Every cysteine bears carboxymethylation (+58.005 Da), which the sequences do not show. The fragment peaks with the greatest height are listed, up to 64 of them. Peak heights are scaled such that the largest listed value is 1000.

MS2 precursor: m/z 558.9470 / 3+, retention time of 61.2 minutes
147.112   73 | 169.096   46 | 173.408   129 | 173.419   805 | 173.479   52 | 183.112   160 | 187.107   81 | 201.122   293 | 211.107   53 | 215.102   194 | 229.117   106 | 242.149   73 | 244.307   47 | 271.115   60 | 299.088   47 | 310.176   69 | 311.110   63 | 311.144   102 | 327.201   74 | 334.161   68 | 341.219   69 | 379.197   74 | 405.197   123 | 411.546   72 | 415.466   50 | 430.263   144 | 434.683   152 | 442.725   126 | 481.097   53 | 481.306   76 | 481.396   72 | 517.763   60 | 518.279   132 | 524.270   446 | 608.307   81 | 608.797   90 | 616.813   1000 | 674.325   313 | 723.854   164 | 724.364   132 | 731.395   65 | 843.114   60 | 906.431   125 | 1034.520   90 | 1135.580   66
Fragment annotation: none made
Peptide call: unidentified

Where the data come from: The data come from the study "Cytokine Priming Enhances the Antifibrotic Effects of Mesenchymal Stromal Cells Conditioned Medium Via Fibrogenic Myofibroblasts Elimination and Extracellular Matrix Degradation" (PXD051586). Source species: Homo sapiens. The sample: strain: adipose-derived mesenchymal stromal cells; material: conditioned medium; treatment: none (resting); extract: proteins retained on 3 kDa filter. The protein sample was treated with trypsin for digestion. Spectrometer: Orbitrap Fusion.